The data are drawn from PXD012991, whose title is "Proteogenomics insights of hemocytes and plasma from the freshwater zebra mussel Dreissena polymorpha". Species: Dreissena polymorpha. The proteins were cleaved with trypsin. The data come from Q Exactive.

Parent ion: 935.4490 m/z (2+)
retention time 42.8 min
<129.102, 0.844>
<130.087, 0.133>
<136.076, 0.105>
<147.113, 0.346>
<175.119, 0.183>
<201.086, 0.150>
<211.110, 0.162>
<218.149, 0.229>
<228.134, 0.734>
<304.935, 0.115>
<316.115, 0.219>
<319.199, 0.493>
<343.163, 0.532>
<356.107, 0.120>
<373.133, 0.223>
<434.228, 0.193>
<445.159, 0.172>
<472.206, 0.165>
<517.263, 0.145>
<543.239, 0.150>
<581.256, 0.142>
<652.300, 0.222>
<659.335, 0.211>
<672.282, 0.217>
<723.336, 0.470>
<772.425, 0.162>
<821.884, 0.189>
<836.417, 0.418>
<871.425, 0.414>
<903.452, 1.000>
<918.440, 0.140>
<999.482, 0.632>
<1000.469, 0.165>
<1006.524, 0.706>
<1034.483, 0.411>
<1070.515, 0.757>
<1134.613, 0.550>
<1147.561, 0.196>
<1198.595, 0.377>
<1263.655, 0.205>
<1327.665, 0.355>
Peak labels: 147.113 y(1) | 218.149 y(2) | 319.199 y(3) | 434.228 y(4) | 581.256 y(5) | 652.300 y(6) | 723.336 y(7) | 836.417 y(8) | 999.482 y(9) | 1070.515 y(10) | 1198.595 y(11) | 1327.665 y(12) | 821.884 y(15)²⁺ | 228.134 b(2) | 343.163 b(3) | 472.206 b(4) | 543.239 b(5) | 672.282 b(6) | 871.425 b(8) | 1034.483 b(9) | 1147.561 b(10) | 129.102 y(1)-H2O | 130.087 y(1)-NH3 | 517.263 y(5)-CH4SO | 659.335 y(7)-CH4SO | 772.425 y(8)-CH4SO | 1006.524 y(10)-CH4SO | 1134.613 y(11)-CH4SO | 1263.655 y(12)-CH4SO | 211.110 b(2)-NH3 | 903.452 p-CH4SO²⁺ | 201.086 int. EA | 316.115 int. DEA | 373.133 int. QDE | 445.159 int. DEAE | 136.076 imm(Y)
Ranking:
#1 VQDEAEKAYIAAM(+15.99)DTAK [secure, 99%]
Elemental formula: C79H128N20O30S
Theoretical neutral mass: 1868.8826 Da
Bond coverage: 15 of 16
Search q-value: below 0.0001
Source protein: 14-3-3 domain-containing protein (DPMN_189858, A0A9D4IB75)
Protein positions: 148-164
Organism: Dreissena polymorpha
Neutral mass: 1868.883 Da
Order not shown by the fragments: V1-Q2